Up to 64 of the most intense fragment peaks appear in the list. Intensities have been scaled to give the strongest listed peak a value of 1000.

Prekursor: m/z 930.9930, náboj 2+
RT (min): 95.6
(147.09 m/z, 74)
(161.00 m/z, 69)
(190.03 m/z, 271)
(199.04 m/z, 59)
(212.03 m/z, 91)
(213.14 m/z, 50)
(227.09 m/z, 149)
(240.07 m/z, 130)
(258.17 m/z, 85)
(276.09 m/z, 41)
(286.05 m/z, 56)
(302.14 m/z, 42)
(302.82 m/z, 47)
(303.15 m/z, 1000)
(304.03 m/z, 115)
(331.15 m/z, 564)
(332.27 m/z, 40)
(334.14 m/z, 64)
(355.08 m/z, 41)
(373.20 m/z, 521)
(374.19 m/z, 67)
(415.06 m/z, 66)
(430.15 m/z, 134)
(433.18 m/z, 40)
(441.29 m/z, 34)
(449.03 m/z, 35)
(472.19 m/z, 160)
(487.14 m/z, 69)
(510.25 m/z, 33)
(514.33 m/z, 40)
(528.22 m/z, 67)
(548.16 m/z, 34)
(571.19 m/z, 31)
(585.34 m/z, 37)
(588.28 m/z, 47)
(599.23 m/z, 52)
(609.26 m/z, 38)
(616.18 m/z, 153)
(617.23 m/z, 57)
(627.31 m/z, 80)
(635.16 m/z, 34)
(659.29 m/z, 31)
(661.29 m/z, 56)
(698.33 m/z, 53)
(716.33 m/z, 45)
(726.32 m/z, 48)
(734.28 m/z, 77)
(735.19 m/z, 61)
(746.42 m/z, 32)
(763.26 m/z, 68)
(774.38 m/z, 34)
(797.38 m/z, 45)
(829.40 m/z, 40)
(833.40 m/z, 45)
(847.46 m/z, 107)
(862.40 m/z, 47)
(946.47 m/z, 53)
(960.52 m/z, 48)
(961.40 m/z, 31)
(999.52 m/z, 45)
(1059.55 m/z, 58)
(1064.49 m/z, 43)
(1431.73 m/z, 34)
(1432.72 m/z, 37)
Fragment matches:
ion	m/z
y1+	147.09
y2+	276.09
y3+	373.20
y4+	472.19
y5+	585.34
y6+	698.33
y7+	797.38
y9+	999.52
y13+	1431.73
y13++	716.33
b2+	331.15
b3+	430.15
b4+	487.14
b5+	616.18
b6+	763.26
b7+	862.40
b9+	1064.49
y2-H2O+	258.17
y3-H2O+	355.08
b5-NH3+	599.23
a1+	190.03
a2+	303.15
a5+	588.28
y3+ M+1	374.19
b5+ M+1	617.23
y13+ M+1	1432.72
Suggested sequence: [+57.0215]-C[+57.0215]LVGEFVSDVLLVPEK [fair]
Precursor neutral mass: 1859.971 Da

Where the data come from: Digested with trypsin. Precursor fragmentation: HCD. Fragments were measured at unit resolution, so match them within 0.5 m/z.